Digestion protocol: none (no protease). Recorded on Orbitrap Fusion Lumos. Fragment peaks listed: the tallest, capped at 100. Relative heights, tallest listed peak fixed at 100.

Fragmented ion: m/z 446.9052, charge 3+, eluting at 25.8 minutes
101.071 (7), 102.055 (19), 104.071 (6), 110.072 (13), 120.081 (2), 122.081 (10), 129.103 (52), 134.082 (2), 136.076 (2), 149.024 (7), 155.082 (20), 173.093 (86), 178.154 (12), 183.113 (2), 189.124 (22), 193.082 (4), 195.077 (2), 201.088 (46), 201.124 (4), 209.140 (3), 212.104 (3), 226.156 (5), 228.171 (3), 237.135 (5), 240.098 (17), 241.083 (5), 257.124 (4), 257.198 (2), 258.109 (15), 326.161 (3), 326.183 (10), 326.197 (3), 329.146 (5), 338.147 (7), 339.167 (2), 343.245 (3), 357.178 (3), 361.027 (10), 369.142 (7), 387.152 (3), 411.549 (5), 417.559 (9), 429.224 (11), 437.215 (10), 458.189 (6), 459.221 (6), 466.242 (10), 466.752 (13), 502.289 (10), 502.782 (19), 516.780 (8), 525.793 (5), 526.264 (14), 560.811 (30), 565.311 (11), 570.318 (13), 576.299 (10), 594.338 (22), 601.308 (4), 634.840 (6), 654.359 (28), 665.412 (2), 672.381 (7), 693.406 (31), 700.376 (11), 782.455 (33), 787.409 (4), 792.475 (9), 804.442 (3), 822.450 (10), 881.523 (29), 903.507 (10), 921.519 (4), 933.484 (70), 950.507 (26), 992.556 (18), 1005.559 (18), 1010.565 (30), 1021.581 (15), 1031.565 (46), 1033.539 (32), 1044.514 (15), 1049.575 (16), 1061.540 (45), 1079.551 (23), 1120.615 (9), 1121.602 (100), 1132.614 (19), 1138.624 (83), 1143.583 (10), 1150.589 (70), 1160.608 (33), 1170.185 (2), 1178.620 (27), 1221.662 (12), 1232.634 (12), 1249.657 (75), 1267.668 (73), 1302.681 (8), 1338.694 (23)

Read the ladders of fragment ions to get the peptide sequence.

Precursor: m/z 446.9052; charge: 3+; neutral mass: 1337.694 Da.

With water plus a proton (19.018) as the starting point, the y ladder from the C-terminus reads:
y2 189.124: +170.106 = a gap consistent with A + V, or G + L/I
y3 326.183: +137.059 = H
y5 526.264: +200.081 = a gap consistent with A + E, or C + P
y6 654.359: +128.095 = K
y7 782.455: +128.096 = K
y8 881.523: +99.068 = V
y9 1010.565: +129.042 = E
y10 1138.624: +128.059 = Q
y11 1267.668: +129.044 = E
Difference between MH+ and the last y ion: 71.03 = A

b fragments, read from the N-terminus, starting with one proton (1.007):
b2 201.088: +200.081 = a gap consistent with A + E, or C + P
b3 329.146: +128.058 = Q
b4 458.189: +129.043 = E
b ion 1150.589: +692.400 = a gap of unknown composition
b ion 1249.657: +99.068 = V
From the final b ion to the full peptide (MH+, water subtracted): 71.03 = A

The steps fix AEQEVKK{200.081}HVA, where a mass stands for residues that they leave open.

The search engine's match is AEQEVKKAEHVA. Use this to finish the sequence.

The gap of 200.081 is AE, calculated 200.080.
Peptide mass: 1337.694 Da (calculated).

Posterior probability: 0.99
Peaks accounted for: 189.124: y2, 326.183: y3, 526.264: y5, 654.359: y6, 782.455: y7, 881.523: y8, 1010.565: y9, 1138.624: y10, 1267.668: y11, 201.088: b2, 329.146: b3, 458.189: b4, 1150.589: b10, 1249.657: b11, 437.215: y4-H2O, 992.556: y9-H2O, 1120.615: y10-H2O, 1121.602: y10-NH3, 560.811: y10-H2O^2, 1232.634: b11-NH3, 173.093: a2, 1221.662: a11, 209.140: int(HV-CO), 228.171: int(VK), 237.135: int(HV), 240.098: int(EQ-H2O), 257.198: int(KK), 258.109: int(EQ), 338.147: int(AEH), 339.167: int(QEV-H2O), 357.178: int(QEV), 369.142: int(EQE-H2O), 387.152: int(EQE), 466.242: int(KAEH), 101.071: immonium Q, 102.055: immonium E, 110.072: immonium H